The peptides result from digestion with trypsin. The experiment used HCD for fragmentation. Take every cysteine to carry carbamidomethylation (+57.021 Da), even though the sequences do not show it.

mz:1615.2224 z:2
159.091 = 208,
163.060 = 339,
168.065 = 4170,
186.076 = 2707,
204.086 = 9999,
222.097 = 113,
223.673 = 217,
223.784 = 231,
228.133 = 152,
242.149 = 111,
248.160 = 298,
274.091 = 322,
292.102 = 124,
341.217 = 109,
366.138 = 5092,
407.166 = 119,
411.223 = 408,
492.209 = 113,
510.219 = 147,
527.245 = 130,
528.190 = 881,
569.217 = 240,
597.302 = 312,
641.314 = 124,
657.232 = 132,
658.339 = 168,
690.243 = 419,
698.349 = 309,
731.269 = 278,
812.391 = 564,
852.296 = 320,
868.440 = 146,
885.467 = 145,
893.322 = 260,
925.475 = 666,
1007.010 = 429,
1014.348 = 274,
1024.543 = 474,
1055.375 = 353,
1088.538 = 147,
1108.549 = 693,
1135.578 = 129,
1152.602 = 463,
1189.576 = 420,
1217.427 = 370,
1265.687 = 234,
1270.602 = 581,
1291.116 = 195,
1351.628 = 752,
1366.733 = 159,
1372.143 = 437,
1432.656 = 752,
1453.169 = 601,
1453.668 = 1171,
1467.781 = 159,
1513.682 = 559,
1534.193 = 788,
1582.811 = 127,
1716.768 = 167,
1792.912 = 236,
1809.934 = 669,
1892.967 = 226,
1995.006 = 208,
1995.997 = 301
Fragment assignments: oxonium HexNAc 204.09, oxonium HexHexNAc 366.14, oxonium HexNAc-2H2O 168.07, oxonium HexNAc-H2O 186.08, oxonium Hex2HexNAc 528.19, Y5^2 1351.63, Y2^2 1108.55, Y0 1809.93, y7 925.48, Y4^2 1270.60, y6 812.39, y8 1024.54, y9 1152.60, Y1^2 1007.01, Y3^2 1189.58, y3 411.22, y4 597.30, y5 698.35, y2 248.16, y10 1265.69, imm. W 159.09, b6 658.34, y11 1366.73, y12 1467.78, b2 228.13, b8-17 868.44, b8 885.47, b5-18 527.25, y9-17 1135.58, y13 1582.81, b6-17 641.31, internal LQ 242.15, internal LQV 341.22
Peptide call: LNDTTLQVLNTWYTK with an N-glycan of about 1419 Da, composition not settled
Reliability: 0.90
Could also be: none